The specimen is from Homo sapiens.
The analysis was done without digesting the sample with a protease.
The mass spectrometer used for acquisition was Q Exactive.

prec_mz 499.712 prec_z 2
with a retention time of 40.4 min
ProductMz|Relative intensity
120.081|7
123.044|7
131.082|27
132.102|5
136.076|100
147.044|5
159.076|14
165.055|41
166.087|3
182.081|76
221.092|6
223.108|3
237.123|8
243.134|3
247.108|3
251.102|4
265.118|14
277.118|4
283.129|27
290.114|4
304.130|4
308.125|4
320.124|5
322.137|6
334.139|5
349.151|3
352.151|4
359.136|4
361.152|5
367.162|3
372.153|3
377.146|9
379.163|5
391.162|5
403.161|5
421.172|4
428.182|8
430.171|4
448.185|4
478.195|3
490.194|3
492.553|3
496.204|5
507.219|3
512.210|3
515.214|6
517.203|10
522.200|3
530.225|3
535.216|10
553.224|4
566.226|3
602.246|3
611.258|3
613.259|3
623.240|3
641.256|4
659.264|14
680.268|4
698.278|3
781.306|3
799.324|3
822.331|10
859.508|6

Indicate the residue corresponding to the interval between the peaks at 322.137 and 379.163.
The gap comes to 57.026. The residue that fits is glycine (G), residue mass 57.021.

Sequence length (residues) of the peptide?
Number of residues: 9.

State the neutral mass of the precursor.
It is 997.409 Da, since (m/z − 1.00728) × 2 gives that value.

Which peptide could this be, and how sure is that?
SAYGSSYTY [high]

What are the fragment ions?
y1 +Y = 182.081, y2 +T = 283.129, b2 +SA = 159.076, b3 +Y = 322.137, b4 +G = 379.163, b6 +SS = 553.224, y2-H2O = 265.118, y3-H2O = 428.182, y4-H2O = 515.214, y5-H2O = 602.246, y6-H2O = 659.264, y7-H2O = 822.331, b3-H2O = 304.130, b4-H2O = 361.152, b5-H2O = 448.185, b6-H2O = 535.216, b7-H2O = 698.278, b8-H2O = 799.324, a2 = 131.082, YG internal = 221.092, SY-CO internal = 223.108, SY internal = 251.102, YGS-H2O internal = 290.114, YGS internal = 308.125, SYT-H2O internal = 334.139, SYT internal = 352.151, imm Y = 136.076

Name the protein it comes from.
YTH domain-containing family protein 1 (YTHDF1, Q9BYJ9), residues 145 to 153.

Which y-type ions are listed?
y1 and y2.

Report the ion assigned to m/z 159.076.
The signal at m/z 159.076 is annotated b2: the first 2 residues (SA), charge 1+.